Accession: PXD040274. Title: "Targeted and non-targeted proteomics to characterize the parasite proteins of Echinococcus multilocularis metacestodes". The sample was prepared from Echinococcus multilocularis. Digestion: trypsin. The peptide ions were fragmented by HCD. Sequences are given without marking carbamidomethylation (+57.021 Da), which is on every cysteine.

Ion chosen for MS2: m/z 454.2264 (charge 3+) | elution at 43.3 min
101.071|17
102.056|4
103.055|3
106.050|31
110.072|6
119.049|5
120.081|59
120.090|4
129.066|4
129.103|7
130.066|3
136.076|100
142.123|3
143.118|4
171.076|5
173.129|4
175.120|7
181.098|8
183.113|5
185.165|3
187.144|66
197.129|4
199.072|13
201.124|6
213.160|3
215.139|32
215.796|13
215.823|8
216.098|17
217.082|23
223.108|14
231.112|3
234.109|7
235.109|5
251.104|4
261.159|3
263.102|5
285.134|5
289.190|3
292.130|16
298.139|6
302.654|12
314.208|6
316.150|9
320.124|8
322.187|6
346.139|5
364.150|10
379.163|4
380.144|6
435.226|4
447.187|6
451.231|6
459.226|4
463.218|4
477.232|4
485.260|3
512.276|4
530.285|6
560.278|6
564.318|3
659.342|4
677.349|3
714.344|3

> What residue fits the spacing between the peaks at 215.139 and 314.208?
The residue matching the gap of 99.069 is valine (V), residue mass 99.068.

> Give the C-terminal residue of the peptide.
That is serine (S).

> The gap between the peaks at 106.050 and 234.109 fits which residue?
A residue mass of 128.059, that of glutamine (Q), matches the observed gap of 128.059.

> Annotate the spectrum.
- 106.050: y1 +S
- 234.109: y2 +Q
- 215.139: b2 +TI
- 314.208: b3 +V
- 530.285: b5 +TD
- 677.349: b6 +F
- 216.098: y2-H2O
- 217.082: y2-NH3
- 379.163: y3-H2O
- 380.144: y3-NH3
- 197.129: b2-H2O
- 512.276: b5-H2O
- 659.342: b6-H2O
- 187.144: a2
- 173.129: internal-VT-CO
- 183.113: internal-VT-H2O
- 185.165: internal-IV-CO
- 201.124: internal-VT
- 213.160: internal-IV
- 223.108: internal-SY-CO
- 235.109: internal-DF-CO
- 251.104: internal-SY
- 261.159: internal-FL
- 263.102: internal-DF
- 292.130: internal-YQ
- 298.139: internal-VTD-H2O
- 316.150: internal-VTD
- 346.139: internal-TDF-H2O
- 364.150: internal-TDF
- 435.226: internal-FLSS
- 463.218: internal-VTDF
- 477.232: internal-TDFL
- 101.071: Q immonium
- 120.081: F immonium
- 136.076: Y immonium

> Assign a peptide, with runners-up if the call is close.
TIVTDFLSSYQS
Conf.: 99%

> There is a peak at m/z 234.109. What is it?
m/z 234.109 corresponds to y2, i.e. the last 2 residues (QS), charge 1+.

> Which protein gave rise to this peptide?
ATP synthase subunit alpha (EmuJ_000720500, A0A068Y4E4), residues 535 to 546.